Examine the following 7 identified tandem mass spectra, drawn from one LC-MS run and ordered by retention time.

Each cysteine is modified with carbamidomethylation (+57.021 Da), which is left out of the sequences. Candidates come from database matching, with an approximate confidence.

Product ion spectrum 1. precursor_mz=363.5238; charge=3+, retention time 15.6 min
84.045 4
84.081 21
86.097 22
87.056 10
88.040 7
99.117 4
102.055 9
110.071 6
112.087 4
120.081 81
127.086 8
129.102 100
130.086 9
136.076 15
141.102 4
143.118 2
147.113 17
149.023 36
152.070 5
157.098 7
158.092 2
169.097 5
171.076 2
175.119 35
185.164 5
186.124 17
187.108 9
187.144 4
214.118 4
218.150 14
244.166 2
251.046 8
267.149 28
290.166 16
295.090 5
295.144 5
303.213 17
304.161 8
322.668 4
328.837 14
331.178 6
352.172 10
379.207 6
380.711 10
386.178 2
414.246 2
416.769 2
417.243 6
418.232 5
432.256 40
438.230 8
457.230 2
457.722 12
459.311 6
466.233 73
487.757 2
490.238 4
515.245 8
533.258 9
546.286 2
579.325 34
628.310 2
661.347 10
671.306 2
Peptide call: NVDVKDAEAK
Certainty: very high, 99%
Elemental formula: C45H77N13O18 | Theoretical neutral mass: 1087.5510 Da | Backbone bonds with an ion: 8 of 9 | Observed mass: 1087.550 Da | Order not fixed by the main ion series: A7-E8
Explained peaks:
84.045 4 E-H2O immonium
84.081 21 K-NH3 immonium
86.097 22 unknown
87.056 10 a1
88.040 7 D immonium
99.117 4 unknown
102.055 9 E immonium
110.071 6 unknown
112.087 4 unknown
120.081 81 unknown
127.086 8 unknown
129.102 100 y1-H2O
130.086 9 y1-NH3
136.076 15 unknown
141.102 4 unknown
143.118 2 unknown
147.113 17 y1
149.023 36 unknown
152.070 5 unknown
157.098 7 unknown
158.092 2 unknown
169.097 5 unknown
171.076 2 unknown
175.119 35 unknown
185.164 5 unknown
186.124 17 a2
187.108 9 unknown
187.144 4 unknown
214.118 4 b2
218.150 14 y2
244.166 2 unknown
251.046 8 unknown
267.149 28 unknown
290.166 16 unknown
295.090 5 unknown
295.144 5 unknown
303.213 17 unknown
304.161 8 unknown
322.668 4 y6-NH3^2+
328.837 14 unknown
331.178 6 y6^2+
352.172 10 unknown
379.207 6 unknown
380.711 10 y7^2+
386.178 2 unknown
414.246 2 unknown
416.769 2 unknown
417.243 6 unknown
418.232 5 y4
432.256 40 unknown
438.230 8 y8^2+
457.230 2 unknown
457.722 12 unknown
459.311 6 unknown
466.233 73 unknown
487.757 2 y9^2+
490.238 4 unknown
515.245 8 y5-H2O
533.258 9 y5
546.286 2 unknown
579.325 34 unknown
628.310 2 unknown
661.347 10 y6
671.306 2 unknown

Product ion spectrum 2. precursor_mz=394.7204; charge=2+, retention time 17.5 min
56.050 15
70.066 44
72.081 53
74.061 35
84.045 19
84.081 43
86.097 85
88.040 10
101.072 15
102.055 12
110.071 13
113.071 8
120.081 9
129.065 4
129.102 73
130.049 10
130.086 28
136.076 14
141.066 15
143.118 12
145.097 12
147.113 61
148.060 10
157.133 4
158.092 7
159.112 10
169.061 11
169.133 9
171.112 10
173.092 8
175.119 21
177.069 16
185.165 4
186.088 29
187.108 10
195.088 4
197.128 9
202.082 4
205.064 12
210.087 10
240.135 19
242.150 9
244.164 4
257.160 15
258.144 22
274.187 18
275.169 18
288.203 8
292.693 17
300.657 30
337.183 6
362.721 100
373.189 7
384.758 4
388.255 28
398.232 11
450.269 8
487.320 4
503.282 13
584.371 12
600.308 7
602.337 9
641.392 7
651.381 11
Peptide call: M[+15.9949]GPVIQK
Certainty: very high, 99%
Elemental formula: C34H61N9O10S | Theoretical neutral mass: 787.4262 Da | Backbone bonds with an ion: 6 of 6 | Observed mass: 787.426 Da | Order not fixed by the main ion series: none
Explained peaks:
56.050 15 unknown
70.066 44 P immonium
72.081 53 V immonium
74.061 35 unknown
84.045 19 Q-NH3 immonium
84.081 43 K-NH3 immonium
86.097 85 L/I immonium
88.040 10 unknown
101.072 15 Q immonium
102.055 12 unknown
110.071 13 unknown
113.071 8 unknown
120.081 9 unknown
129.065 4 unknown
129.102 73 y1-H2O
130.049 10 unknown
130.086 28 y1-NH3
136.076 14 unknown
141.066 15 b2-CH4SO
143.118 12 unknown
145.097 12 unknown
147.113 61 y1
148.060 10 unknown
157.133 4 unknown
158.092 7 unknown
159.112 10 unknown
169.061 11 unknown
169.133 9 unknown
171.112 10 unknown
173.092 8 unknown
175.119 21 unknown
177.069 16 a2
185.165 4 unknown
186.088 29 unknown
187.108 10 unknown
195.088 4 unknown
197.128 9 unknown
202.082 4 unknown
205.064 12 b2
210.087 10 unknown
240.135 19 unknown
242.150 9 unknown
244.164 4 y4^2+
257.160 15 y2-H2O
258.144 22 y2-NH3
274.187 18 unknown
275.169 18 y2
288.203 8 unknown
292.693 17 y5^2+
300.657 30 unknown
337.183 6 b4-CH4SO
362.721 100 precursor-CH4SO^2+
373.189 7 unknown
384.758 4 unknown
388.255 28 y3
398.232 11 unknown
450.269 8 b5-CH4SO
487.320 4 y4
503.282 13 unknown
584.371 12 y5
600.308 7 unknown
602.337 9 unknown
641.392 7 y6
651.381 11 unknown

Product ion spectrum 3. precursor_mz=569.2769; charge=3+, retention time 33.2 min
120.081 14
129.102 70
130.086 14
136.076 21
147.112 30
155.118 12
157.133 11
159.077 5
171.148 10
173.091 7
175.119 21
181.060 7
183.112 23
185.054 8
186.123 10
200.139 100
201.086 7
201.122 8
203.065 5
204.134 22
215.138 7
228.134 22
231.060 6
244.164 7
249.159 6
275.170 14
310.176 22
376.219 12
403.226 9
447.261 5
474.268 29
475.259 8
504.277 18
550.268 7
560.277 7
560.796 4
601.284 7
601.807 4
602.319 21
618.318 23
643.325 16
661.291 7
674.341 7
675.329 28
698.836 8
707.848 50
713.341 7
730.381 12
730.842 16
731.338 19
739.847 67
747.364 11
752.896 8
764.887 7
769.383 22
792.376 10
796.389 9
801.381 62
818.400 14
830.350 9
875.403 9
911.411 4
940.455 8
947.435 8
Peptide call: NLEM[+15.9949]RVEAENGATAGK
Certainty: very high, 99%
Elemental formula: C68H116N22O27S | Theoretical neutral mass: 1704.8101 Da | Backbone bonds with an ion: 13 of 15 | Observed mass: 1704.809 Da | Order not fixed by the main ion series: R5-V6, G11-A12
Explained peaks:
120.081 14 unknown
129.102 70 y1-H2O
130.086 14 y1-NH3
136.076 21 unknown
147.112 30 y1
155.118 12 unknown
157.133 11 unknown
159.077 5 unknown
171.148 10 unknown
173.091 7 int. AT
175.119 21 unknown
181.060 7 unknown
183.112 23 unknown
185.054 8 unknown
186.123 10 y2-H2O
200.139 100 a2
201.086 7 int. EA
201.122 8 unknown
203.065 5 unknown
204.134 22 y2
215.138 7 unknown
228.134 22 b2
231.060 6 unknown
244.164 7 unknown
249.159 6 unknown
275.170 14 y3
310.176 22 unknown
376.219 12 y4
403.226 9 unknown
447.261 5 unknown
474.268 29 unknown
475.259 8 unknown
504.277 18 y6
550.268 7 unknown
560.277 7 unknown
560.796 4 unknown
601.284 7 unknown
601.807 4 y12^2+
602.319 21 unknown
618.318 23 y7
643.325 16 y13-CH4SO^2+
661.291 7 unknown
674.341 7 unknown
675.329 28 y13^2+
698.836 8 unknown
707.848 50 y14-CH4SO^2+
713.341 7 unknown
730.381 12 unknown
730.842 16 y14-H2O^2+
731.338 19 y14-NH3^2+
739.847 67 y14^2+
747.364 11 y8
752.896 8 unknown
764.887 7 unknown
769.383 22 unknown
792.376 10 unknown
796.389 9 y15^2+
801.381 62 unknown
818.400 14 y9
830.350 9 unknown
875.403 9 unknown
911.411 4 unknown
940.455 8 unknown
947.435 8 y10

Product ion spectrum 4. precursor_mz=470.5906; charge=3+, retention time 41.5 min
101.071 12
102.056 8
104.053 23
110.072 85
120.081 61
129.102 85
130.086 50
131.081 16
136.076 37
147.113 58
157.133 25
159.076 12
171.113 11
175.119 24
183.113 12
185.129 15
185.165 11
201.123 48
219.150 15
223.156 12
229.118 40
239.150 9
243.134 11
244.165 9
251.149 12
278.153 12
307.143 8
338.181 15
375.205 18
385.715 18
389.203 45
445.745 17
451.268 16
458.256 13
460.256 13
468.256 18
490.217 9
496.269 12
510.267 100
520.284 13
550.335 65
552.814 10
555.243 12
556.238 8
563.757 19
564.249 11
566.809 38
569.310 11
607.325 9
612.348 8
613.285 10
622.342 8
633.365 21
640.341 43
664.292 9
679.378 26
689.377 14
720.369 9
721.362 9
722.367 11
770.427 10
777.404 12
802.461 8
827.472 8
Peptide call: IRPDSAHIELMK
Certainty: very high, 99%
Elemental formula: C61H104N18O18S | Theoretical neutral mass: 1408.7497 Da | Backbone bonds with an ion: 7 of 11 | Observed mass: 1408.750 Da | Order not fixed by the main ion series: I1-S5
Explained peaks:
101.071 12 unknown
102.056 8 E immonium
104.053 23 M immonium
110.072 85 H immonium
120.081 61 unknown
129.102 85 y1-H2O
130.086 50 y1-NH3
131.081 16 int. SA-CO
136.076 37 unknown
147.113 58 y1
157.133 25 unknown
159.076 12 int. SA
171.113 11 unknown
175.119 24 b3-H2O^2+
183.113 12 unknown
185.129 15 unknown
185.165 11 unknown
201.123 48 unknown
219.150 15 unknown
223.156 12 int. HI-CO
229.118 40 unknown
239.150 9 unknown
243.134 11 int. IE
244.165 9 unknown
251.149 12 int. HI
278.153 12 y2
307.143 8 unknown
338.181 15 unknown
375.205 18 unknown
385.715 18 y6^2+
389.203 45 b7^2+
445.745 17 b8^2+
451.268 16 unknown
458.256 13 unknown
460.256 13 unknown
468.256 18 unknown
490.217 9 unknown
496.269 12 unknown
510.267 100 b9^2+
520.284 13 y4
550.335 65 unknown
552.814 10 unknown
555.243 12 unknown
556.238 8 unknown
563.757 19 unknown
564.249 11 unknown
566.809 38 b10^2+
569.310 11 b5
607.325 9 unknown
612.348 8 a6
613.285 10 unknown
622.342 8 unknown
633.365 21 y5
640.341 43 b6
664.292 9 unknown
679.378 26 unknown
689.377 14 unknown
720.369 9 unknown
721.362 9 unknown
722.367 11 unknown
770.427 10 y6
777.404 12 b7
802.461 8 unknown
827.472 8 unknown

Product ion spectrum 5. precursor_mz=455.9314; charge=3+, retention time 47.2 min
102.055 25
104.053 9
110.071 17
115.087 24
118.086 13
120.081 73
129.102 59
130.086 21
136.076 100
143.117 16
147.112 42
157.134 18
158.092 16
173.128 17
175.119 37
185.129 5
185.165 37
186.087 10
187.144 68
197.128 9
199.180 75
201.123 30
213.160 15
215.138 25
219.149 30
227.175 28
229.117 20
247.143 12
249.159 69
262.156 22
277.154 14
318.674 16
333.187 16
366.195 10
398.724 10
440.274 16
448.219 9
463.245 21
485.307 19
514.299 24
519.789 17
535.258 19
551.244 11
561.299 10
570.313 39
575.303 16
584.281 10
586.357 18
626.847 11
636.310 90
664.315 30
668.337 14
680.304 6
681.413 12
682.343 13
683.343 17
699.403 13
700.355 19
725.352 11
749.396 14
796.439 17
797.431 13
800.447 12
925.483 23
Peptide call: LLTLEDQLHKR
Certainty: very high, 99%
Elemental formula: C60H104N18O18 | Theoretical neutral mass: 1364.7776 Da | Backbone bonds with an ion: 8 of 10 | Observed mass: 1364.772 Da | Order not fixed by the main ion series: Q7-L8, H9-K10
Explained peaks:
102.055 25 E immonium
104.053 9 unknown
110.071 17 H immonium
115.087 24 unknown
118.086 13 unknown
120.081 73 unknown
129.102 59 unknown
130.086 21 unknown
136.076 100 unknown
143.117 16 unknown
147.112 42 unknown
157.134 18 unknown
158.092 16 y1-NH3
173.128 17 unknown
175.119 37 y1
185.129 5 unknown
185.165 37 unknown
186.087 10 unknown
187.144 68 unknown
197.128 9 unknown
199.180 75 a2
201.123 30 unknown
213.160 15 unknown
215.138 25 unknown
219.149 30 unknown
227.175 28 b2
229.117 20 unknown
247.143 12 unknown
249.159 69 unknown
262.156 22 unknown
277.154 14 unknown
318.674 16 unknown
333.187 16 unknown
366.195 10 unknown
398.724 10 y6^2+
440.274 16 y3
448.219 9 unknown
463.245 21 y7^2+
485.307 19 unknown
514.299 24 unknown
519.789 17 y8^2+
535.258 19 unknown
551.244 11 unknown
561.299 10 y9-H2O^2+
570.313 39 y9^2+
575.303 16 unknown
584.281 10 unknown
586.357 18 unknown
626.847 11 y10^2+
636.310 90 unknown
664.315 30 unknown
668.337 14 unknown
680.304 6 unknown
681.413 12 y5
682.343 13 unknown
683.343 17 unknown
699.403 13 unknown
700.355 19 unknown
725.352 11 unknown
749.396 14 unknown
796.439 17 y6
797.431 13 unknown
800.447 12 unknown
925.483 23 y7

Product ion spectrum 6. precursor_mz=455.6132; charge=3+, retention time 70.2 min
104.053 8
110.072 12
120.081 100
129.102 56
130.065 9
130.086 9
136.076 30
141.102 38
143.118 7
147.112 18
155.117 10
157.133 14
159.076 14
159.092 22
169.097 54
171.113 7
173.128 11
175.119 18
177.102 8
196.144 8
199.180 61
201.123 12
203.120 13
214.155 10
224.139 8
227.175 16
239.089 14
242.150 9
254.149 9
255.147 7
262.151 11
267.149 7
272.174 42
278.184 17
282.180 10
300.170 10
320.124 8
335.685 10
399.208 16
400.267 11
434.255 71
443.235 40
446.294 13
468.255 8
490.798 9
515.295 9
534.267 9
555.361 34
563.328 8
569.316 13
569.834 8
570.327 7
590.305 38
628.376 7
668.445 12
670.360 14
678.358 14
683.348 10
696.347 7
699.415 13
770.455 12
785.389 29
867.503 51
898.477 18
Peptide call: LLSALPAALDKPR
Certainty: very high, 99%
Elemental formula: C62H109N17O17 | Theoretical neutral mass: 1363.8187 Da | Backbone bonds with an ion: 10 of 12 | Observed mass: 1363.818 Da | Order not fixed by the main ion series: S3-A4
Explained peaks:
104.053 8 unknown
110.072 12 unknown
120.081 100 unknown
129.102 56 unknown
130.065 9 unknown
130.086 9 unknown
136.076 30 unknown
141.102 38 unknown
143.118 7 unknown
147.112 18 unknown
155.117 10 unknown
157.133 14 unknown
159.076 14 unknown
159.092 22 unknown
169.097 54 unknown
171.113 7 unknown
173.128 11 unknown
175.119 18 y1
177.102 8 unknown
196.144 8 unknown
199.180 61 a2
201.123 12 unknown
203.120 13 unknown
214.155 10 unknown
224.139 8 unknown
227.175 16 b2
239.089 14 unknown
242.150 9 unknown
254.149 9 unknown
255.147 7 y2-NH3
262.151 11 unknown
267.149 7 unknown
272.174 42 y2
278.184 17 unknown
282.180 10 int. ALP
300.170 10 unknown
320.124 8 unknown
335.685 10 unknown
399.208 16 unknown
400.267 11 y3
434.255 71 y8^2+
443.235 40 unknown
446.294 13 unknown
468.255 8 unknown
490.798 9 y9^2+
515.295 9 y4
534.267 9 unknown
555.361 34 unknown
563.328 8 unknown
569.316 13 unknown
569.834 8 y11^2+
570.327 7 unknown
590.305 38 unknown
628.376 7 y5
668.445 12 unknown
670.360 14 unknown
678.358 14 unknown
683.348 10 unknown
696.347 7 unknown
699.415 13 y6
770.455 12 y7
785.389 29 unknown
867.503 51 y8
898.477 18 unknown

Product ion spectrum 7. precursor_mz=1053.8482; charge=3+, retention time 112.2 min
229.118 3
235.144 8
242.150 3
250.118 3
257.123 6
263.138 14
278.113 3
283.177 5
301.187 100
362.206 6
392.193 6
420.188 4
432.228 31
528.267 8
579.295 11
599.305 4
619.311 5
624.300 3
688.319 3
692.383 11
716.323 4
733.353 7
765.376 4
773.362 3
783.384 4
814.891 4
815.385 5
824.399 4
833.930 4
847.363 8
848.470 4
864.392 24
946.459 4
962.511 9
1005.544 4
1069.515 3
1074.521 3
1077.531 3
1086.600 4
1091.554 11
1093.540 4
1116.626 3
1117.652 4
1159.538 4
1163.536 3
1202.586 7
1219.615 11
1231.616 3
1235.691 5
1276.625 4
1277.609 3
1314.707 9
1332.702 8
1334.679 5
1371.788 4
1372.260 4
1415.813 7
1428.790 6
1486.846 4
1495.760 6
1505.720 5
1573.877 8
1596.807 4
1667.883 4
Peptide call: YVVEGANMPTTLDATTYLQENGVLFMPGK
Certainty: very high, 99%
Elemental formula: C141H219N33O45S2 | Theoretical neutral mass: 3158.5304 Da | Backbone bonds with an ion: 18 of 28 | Observed mass: 3158.523 Da | Order not fixed by the main ion series: Y1-V2, E4-A6, P9-T11, D13-T15, G22-V23, P27-K29
Explained peaks:
229.118 3 int. VE
235.144 8 a2
242.150 3 int. LQ
250.118 3 unknown
257.123 6 unknown
263.138 14 b2
278.113 3 unknown
283.177 5 y3-H2O
301.187 100 y3
362.206 6 b3
392.193 6 unknown
420.188 4 unknown
432.228 31 y4
528.267 8 int. PTTLD
579.295 11 y5
599.305 4 int. PTTLDA
619.311 5 b6
624.300 3 unknown
688.319 3 unknown
692.383 11 y6
716.323 4 b7-NH3
733.353 7 b7
765.376 4 unknown
773.362 3 unknown
783.384 4 unknown
814.891 4 unknown
815.385 5 unknown
824.399 4 unknown
833.930 4 unknown
847.363 8 b8-NH3
848.470 4 y8
864.392 24 b8
946.459 4 unknown
962.511 9 y9
1005.544 4 unknown
1069.515 3 unknown
1074.521 3 y10-NH3
1077.531 3 unknown
1086.600 4 unknown
1091.554 11 y10
1093.540 4 unknown
1116.626 3 unknown
1117.652 4 unknown
1159.538 4 unknown
1163.536 3 b11
1202.586 7 y11-NH3
1219.615 11 y11
1231.616 3 unknown
1235.691 5 unknown
1276.625 4 b12
1277.609 3 unknown
1314.707 9 unknown
1332.702 8 y12
1334.679 5 unknown
1371.788 4 unknown
1372.260 4 unknown
1415.813 7 unknown
1428.790 6 unknown
1486.846 4 unknown
1495.760 6 y13
1505.720 5 unknown
1573.877 8 unknown
1596.807 4 y14
1667.883 4 unknown

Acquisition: Cleaved with trypsin.